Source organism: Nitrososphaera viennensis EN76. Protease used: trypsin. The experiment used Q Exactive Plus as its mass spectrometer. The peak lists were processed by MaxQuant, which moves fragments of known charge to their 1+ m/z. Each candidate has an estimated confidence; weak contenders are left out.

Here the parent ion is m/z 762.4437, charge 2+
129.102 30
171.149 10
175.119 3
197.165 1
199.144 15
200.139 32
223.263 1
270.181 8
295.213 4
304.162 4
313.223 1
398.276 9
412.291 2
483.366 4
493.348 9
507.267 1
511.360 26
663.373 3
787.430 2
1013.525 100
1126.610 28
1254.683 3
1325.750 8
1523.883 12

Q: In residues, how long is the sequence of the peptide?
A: Number of residues: 13.

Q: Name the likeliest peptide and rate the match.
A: VVAKLPEQILEER 99%

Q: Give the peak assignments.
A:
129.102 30 none
171.149 10 a2
175.119 3 y1
197.165 1 none
199.144 15 b2
200.139 32 int AK
223.263 1 none
270.181 8 b3
295.213 4 none
304.162 4 y2
313.223 1 int AKL
398.276 9 b4
412.291 2 int VAKL
483.366 4 a5
493.348 9 b5-H2O
507.267 1 y8++
511.360 26 b5
663.373 3 y11++
787.430 2 y6
1013.525 100 y8
1126.610 28 y9
1254.683 3 none
1325.750 8 y11
1523.883 12 precursor